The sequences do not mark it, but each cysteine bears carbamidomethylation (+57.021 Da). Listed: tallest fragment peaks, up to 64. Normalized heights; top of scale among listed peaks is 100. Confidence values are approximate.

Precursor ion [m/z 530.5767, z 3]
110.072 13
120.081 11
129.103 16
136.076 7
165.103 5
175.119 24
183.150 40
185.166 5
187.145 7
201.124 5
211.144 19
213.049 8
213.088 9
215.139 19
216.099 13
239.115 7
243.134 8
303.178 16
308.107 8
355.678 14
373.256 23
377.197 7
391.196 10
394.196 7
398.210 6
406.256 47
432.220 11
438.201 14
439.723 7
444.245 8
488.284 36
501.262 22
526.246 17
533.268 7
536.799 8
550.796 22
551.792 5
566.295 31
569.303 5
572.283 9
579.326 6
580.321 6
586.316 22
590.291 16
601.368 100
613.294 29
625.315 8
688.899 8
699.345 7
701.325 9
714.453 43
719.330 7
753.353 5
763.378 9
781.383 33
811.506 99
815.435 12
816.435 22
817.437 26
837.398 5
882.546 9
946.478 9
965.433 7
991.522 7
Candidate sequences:
1) ATWEHGAPDVGMYR (prob. 0.90)
PTMs: none
Formula: C70H100N20O21S
Theoretical neutral mass: 1588.7093 Da
Matched intensity: 7%
Backbone bonds with an ion: 4 of 13
From protein: Collagen alpha-1(XII) chain (col12a1b, A0A8M6YUY1)
Organism: Danio rerio
Measured neutral mass: 1588.708 Da
Order taken from the database: A1-A7, P8-D9, G11-Y13
Marked peaks: 175.12 -> y1 | 526.25 -> y4 | 110.07 -> H immonium | 625.32 -> y5 | 136.08 -> Y immonium | 837.40 -> y7
Probably co-isolated: LTVHLGEHNVAVEEGTEQR, charge 4, m/z 530.27; its peaks: 215.14 -> b2 | 303.18 -> y2 | 432.22 -> y3 | 533.27 -> y4 | 590.29 -> y5 | 719.33 -> y6

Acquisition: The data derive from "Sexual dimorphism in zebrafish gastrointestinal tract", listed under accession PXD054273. Sample organism: Danio rerio. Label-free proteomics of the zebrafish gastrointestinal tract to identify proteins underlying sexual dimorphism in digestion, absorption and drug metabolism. The sample: material: gastrointestinal tract. Peptides were produced with trypsin as the protease. Instrument: Q Exactive HF (fragmentation by HCD).